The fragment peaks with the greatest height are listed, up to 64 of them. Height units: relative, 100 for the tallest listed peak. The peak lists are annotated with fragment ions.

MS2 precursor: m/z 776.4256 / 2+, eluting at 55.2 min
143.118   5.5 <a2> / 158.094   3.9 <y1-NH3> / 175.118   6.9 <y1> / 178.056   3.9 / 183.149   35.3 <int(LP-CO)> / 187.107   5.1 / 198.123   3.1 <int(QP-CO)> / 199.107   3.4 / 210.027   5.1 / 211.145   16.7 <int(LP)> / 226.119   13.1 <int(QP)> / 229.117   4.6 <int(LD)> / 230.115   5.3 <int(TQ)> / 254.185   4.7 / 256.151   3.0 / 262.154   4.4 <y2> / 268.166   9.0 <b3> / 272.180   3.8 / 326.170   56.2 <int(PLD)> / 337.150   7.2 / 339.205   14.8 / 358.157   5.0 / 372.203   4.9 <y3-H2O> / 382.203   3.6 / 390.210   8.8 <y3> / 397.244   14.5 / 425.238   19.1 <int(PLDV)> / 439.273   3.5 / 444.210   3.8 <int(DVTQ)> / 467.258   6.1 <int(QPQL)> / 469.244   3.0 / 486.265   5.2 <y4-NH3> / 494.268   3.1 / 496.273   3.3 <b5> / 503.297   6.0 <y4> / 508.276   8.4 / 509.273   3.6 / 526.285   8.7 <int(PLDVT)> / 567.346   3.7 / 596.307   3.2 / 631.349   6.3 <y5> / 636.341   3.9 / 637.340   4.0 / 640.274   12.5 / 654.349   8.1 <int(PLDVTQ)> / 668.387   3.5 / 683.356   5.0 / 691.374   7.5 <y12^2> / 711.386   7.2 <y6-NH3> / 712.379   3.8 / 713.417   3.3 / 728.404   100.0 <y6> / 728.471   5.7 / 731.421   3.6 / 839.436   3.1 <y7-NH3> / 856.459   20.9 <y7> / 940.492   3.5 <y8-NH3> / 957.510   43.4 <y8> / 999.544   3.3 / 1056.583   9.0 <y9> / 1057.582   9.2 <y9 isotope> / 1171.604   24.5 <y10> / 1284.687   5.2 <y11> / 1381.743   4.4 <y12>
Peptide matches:
  GLPLDVTQPQLQSR (0.99)
Elemental formula: C67H114N20O22
Theoretical neutral mass: 1550.8417 Da
Precursor error: -3.2 ppm
Share of listed intensity explained: 76%
Bonds covered: 12 of 13
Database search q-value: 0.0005
From protein: RRM domain-containing protein (CHLRE_02g104650v5, A0A2K3E2H4)
Residues: 589-602
Species: Chlamydomonas reinhardtii
Residues the ladder does not order: G1-L2

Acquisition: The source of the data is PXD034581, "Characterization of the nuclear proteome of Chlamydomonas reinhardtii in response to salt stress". organism=Chlamydomonas reinhardtii. Nuclei isolated and nuclear proteins extracted (CelLytic PN kit); DTT reduction, iodoacetamide alkylation, trypsin digestion, C18 STAGE-tip desalting; nanoLC (Acquity, BEH130 C18, 85 min gradient) with CaptiveSpray on a Q-TOF maXis 3G, LC-MS/MS. Recorded for this sample: strain: CC-503 cw92 mt+; material: cells; extract: nuclear proteins; medium: TAP medium; time: 24 h. Digestion enzyme: trypsin. These spectra were measured on maXis.